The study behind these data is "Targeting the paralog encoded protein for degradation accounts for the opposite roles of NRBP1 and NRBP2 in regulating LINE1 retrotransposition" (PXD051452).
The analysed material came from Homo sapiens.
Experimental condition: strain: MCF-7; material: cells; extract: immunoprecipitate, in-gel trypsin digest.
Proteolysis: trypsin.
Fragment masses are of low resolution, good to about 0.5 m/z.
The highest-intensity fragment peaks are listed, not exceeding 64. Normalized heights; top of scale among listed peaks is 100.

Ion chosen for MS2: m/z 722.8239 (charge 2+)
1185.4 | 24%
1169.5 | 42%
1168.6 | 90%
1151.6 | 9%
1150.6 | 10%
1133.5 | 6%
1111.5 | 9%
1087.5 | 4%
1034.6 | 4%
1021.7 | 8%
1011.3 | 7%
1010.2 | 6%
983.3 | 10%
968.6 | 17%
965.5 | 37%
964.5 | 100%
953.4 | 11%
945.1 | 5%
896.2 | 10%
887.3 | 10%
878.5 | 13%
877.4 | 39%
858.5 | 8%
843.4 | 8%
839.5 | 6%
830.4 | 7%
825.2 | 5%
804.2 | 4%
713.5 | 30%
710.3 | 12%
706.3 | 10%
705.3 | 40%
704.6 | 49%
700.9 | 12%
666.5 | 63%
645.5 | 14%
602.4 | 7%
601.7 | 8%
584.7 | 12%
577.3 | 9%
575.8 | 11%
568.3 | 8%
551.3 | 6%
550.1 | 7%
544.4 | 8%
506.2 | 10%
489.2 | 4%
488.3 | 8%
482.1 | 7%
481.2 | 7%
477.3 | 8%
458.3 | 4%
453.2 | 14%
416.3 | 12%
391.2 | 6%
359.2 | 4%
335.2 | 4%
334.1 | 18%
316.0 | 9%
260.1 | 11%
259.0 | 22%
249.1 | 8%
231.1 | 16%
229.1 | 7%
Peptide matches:
* [+42.0106]-AYGFSC[+57.0215]DGEGVLK	more likely than not
Ions assigned: y3 at 359.2; y4 at 416.3; y8 at 877.4; y9 at 964.5; y10 at 1111.5; y11 at 1168.6; y11^2+ at 584.7; y12^2+ at 666.5; b3 at 334.1; b4 at 481.2; b5 at 568.3; b7 at 843.4; b11 at 1185.4; y11-H2O at 1150.6; y11-H2O^2+ at 575.8; b2-H2O at 259.0; b3-H2O at 316.0; b6-H2O at 710.3; b9-H2O at 1011.3; a2 at 249.1; a4 at 453.2; y8 M+1 at 878.5; y9 M+1 at 965.5; y11-H2O M+1 at 1151.6; y11 M+1 at 1169.5